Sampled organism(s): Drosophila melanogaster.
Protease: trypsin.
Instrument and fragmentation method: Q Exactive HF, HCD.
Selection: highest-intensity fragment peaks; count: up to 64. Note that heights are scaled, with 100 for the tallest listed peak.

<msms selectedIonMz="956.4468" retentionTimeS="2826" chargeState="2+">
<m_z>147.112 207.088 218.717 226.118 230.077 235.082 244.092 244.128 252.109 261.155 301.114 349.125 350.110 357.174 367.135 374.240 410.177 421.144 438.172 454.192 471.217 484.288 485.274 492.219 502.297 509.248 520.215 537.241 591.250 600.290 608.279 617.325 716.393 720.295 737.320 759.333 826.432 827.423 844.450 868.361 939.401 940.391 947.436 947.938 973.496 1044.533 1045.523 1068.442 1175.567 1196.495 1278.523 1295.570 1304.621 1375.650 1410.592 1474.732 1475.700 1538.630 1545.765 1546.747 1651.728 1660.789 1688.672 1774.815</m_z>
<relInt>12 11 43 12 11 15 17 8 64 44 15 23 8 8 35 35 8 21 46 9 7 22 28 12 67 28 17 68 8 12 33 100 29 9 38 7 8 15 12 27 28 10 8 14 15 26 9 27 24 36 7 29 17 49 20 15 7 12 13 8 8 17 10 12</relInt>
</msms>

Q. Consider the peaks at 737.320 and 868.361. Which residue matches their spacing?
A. The step is 131.041; methionine (M) has residue mass 131.040 and matches it.

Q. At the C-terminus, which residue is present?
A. It is lysine (K).

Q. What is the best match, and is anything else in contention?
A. HNDAVAEMAEQVDQLNK (high)

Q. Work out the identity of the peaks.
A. 617.325 y5+, 537.241 b5+, 502.297 y4+, 252.109 b2+, 1375.650 y12+, 438.172 b4+, 261.155 y2+, 737.320 b7+, 1196.495 b11+, 367.135 b3+, 374.240 y3+, 608.279 b6+, 716.393 y6+, 1295.570 b12+, 485.274 y4-NH3+, 939.401 b9+, 509.248 a5+, 1068.442 b10+, 868.361 b8+, 1044.533 y9+, 1175.567 y10+, 349.125 b3-H2O+, 484.288 y4-H2O+, 421.144 b4-NH3+, 1410.592 b13+, 244.092 int DQ, 1660.789 y15+, 1304.621 y11+, 520.215 b5-NH3+, 827.423 y7-NH3+, 1474.732 y13+, 973.496 y8+, 301.114 int NDA, 235.082 b2-NH3+, 947.938 parent-NH3++, 1545.765 y14+, 1774.815 y16+, 844.450 y7+, 147.112 y1+, 230.077 int ND, 720.295 b7-NH3+, 947.436 parent-H2O++, 350.110 b3-NH3+, 410.177 a4+, 826.432 y7-H2O+, 591.250 b6-NH3+, 244.128 y2-NH3+, 1651.728 b15+, 357.174 int EQV, 471.217 int QVDQ

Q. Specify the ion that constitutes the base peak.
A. Ion: y5+. m/z: 617.325. Corresponds to the last 5 residues (DQLNK), charge 1+.

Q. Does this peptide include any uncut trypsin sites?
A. None.

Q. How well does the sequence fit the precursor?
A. The calculated m/z comes out at 956.4469, for an error of -0.1 ppm.